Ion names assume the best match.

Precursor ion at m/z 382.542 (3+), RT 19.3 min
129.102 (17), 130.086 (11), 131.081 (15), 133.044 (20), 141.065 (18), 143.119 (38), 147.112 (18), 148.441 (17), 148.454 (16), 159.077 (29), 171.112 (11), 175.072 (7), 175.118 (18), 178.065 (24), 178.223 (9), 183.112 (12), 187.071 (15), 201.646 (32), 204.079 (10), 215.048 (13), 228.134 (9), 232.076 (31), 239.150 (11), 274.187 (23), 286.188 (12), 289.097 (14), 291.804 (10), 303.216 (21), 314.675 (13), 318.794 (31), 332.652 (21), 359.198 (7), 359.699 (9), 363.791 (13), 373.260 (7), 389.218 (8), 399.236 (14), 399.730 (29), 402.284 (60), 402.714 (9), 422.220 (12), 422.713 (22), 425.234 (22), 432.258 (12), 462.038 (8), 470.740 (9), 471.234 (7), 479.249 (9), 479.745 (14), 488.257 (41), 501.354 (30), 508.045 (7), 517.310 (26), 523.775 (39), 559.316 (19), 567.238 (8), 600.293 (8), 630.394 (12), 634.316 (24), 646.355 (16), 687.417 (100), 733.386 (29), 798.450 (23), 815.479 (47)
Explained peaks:
129.10 → y1-H2O
130.09 → y1-NH3
133.04 → C(cam) immonium
143.12 → a2
147.11 → y1
159.08 → GE-CO internal
171.11 → b2
187.07 → GE internal
201.65 → y3++
204.08 → AC[+57.0215]-CO internal
232.08 → AC[+57.0215] internal
286.19 → y2-NH3
289.10 → C[+57.0215]Q internal
303.22 → y2
399.24 → y7-H2O++
399.73 → y7-NH3++
402.28 → y3
479.25 → y8-H2O++
479.75 → y8-NH3++
488.26 → y8++
501.35 → y4
523.78 → y9++
630.39 → y5
687.42 → y6
798.45 → y7-NH3
815.48 → y7
Candidate: VAC[+57.0215]QGEVVRK - high, 99%
PTMs: carbamidomethylation on C3
Elemental formula: C47H84N16O15S
Theoretical neutral mass: 1144.6023 Da
Protein's organism: Mus musculus
Observed mass: 1144.604 Da
Stretches of unproven order: none

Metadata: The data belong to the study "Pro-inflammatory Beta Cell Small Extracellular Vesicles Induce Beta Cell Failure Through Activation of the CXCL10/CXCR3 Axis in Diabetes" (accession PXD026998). Sample origin: Mus musculus. Proteolytic enzyme: trypsin. Mass spectrometer Orbitrap Fusion Lumos, fragmentation HCD.